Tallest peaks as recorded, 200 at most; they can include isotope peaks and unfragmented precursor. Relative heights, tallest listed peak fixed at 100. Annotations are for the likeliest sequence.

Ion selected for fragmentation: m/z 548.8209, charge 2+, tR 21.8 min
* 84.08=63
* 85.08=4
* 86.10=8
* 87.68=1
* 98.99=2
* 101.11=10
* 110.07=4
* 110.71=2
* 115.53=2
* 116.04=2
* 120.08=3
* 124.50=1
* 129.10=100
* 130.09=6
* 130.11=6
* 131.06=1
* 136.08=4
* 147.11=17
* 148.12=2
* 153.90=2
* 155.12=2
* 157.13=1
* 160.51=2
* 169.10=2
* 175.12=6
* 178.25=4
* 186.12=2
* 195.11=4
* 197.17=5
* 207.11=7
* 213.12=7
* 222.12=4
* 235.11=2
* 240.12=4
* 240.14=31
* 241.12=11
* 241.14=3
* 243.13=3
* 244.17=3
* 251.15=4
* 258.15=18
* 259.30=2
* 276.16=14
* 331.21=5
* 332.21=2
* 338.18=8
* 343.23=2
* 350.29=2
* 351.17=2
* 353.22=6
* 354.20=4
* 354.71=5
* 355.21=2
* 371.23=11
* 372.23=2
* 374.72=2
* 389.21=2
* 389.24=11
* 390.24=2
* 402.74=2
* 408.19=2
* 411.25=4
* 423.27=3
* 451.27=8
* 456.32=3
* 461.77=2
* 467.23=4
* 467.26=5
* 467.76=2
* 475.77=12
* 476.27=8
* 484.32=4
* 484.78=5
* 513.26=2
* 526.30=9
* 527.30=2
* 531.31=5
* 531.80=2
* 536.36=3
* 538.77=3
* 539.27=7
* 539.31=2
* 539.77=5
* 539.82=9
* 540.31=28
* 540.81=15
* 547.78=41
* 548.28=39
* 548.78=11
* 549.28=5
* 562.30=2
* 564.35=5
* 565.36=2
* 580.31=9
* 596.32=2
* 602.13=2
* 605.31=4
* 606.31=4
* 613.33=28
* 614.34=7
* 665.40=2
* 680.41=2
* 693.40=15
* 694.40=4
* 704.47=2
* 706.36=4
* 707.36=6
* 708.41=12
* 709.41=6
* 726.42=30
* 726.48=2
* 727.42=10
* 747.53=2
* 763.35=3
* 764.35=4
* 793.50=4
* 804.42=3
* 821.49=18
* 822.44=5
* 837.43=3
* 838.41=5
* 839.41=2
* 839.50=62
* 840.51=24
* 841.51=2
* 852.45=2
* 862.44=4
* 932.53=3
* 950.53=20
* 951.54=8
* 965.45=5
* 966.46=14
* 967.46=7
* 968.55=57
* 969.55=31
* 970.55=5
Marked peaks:
* 147.11 = y1 +K
* 276.16 = y2 +E
* 389.24 = y3 +L
* 526.30 = y4 +H
* 613.33 = y5 +S
* 726.42 = y6 +I
* 839.50 = y7 +I
* 968.55 = y8 +E
* 484.78 = y8^2
* 258.15 = b2 +KE
* 371.23 = b3 +I
* 484.32 = b4 +I
* 708.41 = b6 +SH
* 354.71 = b6^2
* 821.49 = b7 +L
* 411.25 = b7^2
* 950.53 = b8 +E
* 475.77 = b8^2
* 129.10 = y1-H2O
* 130.09 = y1-NH3
* 240.14 = b2-H2O
* 241.12 = b2-NH3
* 353.22 = b3-H2O
* 354.20 = b3-NH3
* 402.74 = b7-NH3^2
* 932.53 = b8-H2O
* 467.26 = b8-NH3^2
* 101.11 = a1
* 343.23 = a3
* 456.32 = a4
* 680.41 = a6
* 793.50 = a7
* 539.82 = p-H2O^2
* 540.31 = p-NH3^2
* 243.13 = int EI
* 251.15 = int HL
* 338.18 = int ISH
* 451.27 = int IISH
* 467.23 = int SHLE
* 84.08 = Imm-K-NH3
* 86.10 = Imm-L/I
* 110.07 = Imm-H
* 85.08 = Imm-K-NH3 M+1
* 130.11 = y1-H2O M+1
* 148.12 = y1 M+1
* 241.14 = b2-H2O M+1
* 355.21 = b6^2 M+1
* 372.23 = b3 M+1
* 390.24 = y3 M+1
* 467.76 = b8-NH3^2 M+1
* 476.27 = b8^2 M+1
* 527.30 = y4 M+1
* 540.81 = p-NH3^2 M+1
* 614.34 = y5 M+1
* 709.41 = b6 M+1
* 727.42 = y6 M+1
* 840.51 = y7 M+1
* 841.51 = y7 M+2
* 951.54 = b8 M+1
* 969.55 = y8 M+1
* 970.55 = y8 M+2
Leading candidate: KEIISHLEK 99%
Modifications: none; Elemental formula: C49H85N13O15; Theoretical neutral mass: 1095.6288 Da; Precursor mass error: -1.4 ppm; Bond coverage: 8 of 8; Observed mass: 1095.627 Da; Residues the ladder does not order: none

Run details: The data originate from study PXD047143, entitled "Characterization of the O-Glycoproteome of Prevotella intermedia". Species sampled: Prevotella intermedia ATCC 25611 = DSM 20706. Conditions of this sample: strain: ATCC 25611. The protein sample was treated with trypsin for digestion. The experiment used Orbitrap Fusion Lumos as its mass spectrometer.